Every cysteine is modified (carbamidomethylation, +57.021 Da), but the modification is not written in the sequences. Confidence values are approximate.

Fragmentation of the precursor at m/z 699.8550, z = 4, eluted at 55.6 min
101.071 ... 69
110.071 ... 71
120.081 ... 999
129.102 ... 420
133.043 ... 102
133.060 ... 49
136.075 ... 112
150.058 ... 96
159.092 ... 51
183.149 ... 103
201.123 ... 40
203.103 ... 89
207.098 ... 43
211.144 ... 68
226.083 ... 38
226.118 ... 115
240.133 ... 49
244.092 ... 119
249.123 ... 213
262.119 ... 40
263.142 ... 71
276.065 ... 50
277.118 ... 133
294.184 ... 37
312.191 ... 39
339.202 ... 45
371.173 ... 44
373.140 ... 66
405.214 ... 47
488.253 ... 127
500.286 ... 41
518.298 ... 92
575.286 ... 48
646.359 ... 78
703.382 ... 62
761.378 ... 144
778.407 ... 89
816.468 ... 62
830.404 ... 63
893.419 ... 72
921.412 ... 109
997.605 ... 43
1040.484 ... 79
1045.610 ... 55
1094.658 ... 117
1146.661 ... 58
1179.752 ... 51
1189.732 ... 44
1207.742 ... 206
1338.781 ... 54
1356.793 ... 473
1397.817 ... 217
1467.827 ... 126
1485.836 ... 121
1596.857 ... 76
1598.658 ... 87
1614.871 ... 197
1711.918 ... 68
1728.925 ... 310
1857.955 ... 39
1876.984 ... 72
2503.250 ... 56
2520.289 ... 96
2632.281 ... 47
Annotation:
101.071 imm(Q)
120.081 imm(F)
133.043 imm(C(cam))
150.058 y(1)
183.149 internal-PL-28
203.103 internal-TT
211.144 internal-PL
226.118 internal-PQ
244.092 internal-QD
249.123 a(2)
262.119 internal-FN
263.142 y(2)
276.065 internal-DC
277.118 b(2)
294.184 internal-PLT-18
312.191 internal-PLT
339.202 internal-PQI
405.214 b(3)
488.253 y(4)
500.286 b(4)-18
518.298 b(4)
575.286 y(5)
646.359 b(5)
703.382 y(6)
761.378 b(6)
816.468 y(7)
893.419 a(7)
921.412 b(7)
1045.610 y(9)
1146.661 y(10)
1338.781 y(12)-18
1356.793 y(12)
1467.827 y(13)-18
1485.836 y(13)
1596.857 y(14)-18
1614.871 y(14)
1711.918 y(15)-17
1728.925 y(15)
1857.955 y(16)-18
2503.250 y(21)-17
2520.289 y(21)
2632.281 y(22)-17
Possible sequences:
1. FEKIQDCFNEEPLTTKLKSPQIM [confident]
Elemental formula: C124H198N30O39S2
Theoretical neutral mass: 2795.3874 Da
Mass error: +1.3 ppm
Intensity explained: 71%
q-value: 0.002

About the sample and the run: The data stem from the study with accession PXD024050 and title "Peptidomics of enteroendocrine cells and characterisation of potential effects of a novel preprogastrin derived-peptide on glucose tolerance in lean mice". Material from Mus musculus was analysed. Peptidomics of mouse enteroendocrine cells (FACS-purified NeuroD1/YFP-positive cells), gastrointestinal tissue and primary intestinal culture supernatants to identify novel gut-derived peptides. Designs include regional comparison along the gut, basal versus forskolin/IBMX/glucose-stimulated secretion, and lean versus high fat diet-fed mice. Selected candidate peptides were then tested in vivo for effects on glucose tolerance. Keep in mind that nobody digested this sample with a protease before measuring it. Spectra were acquired on Q Exactive.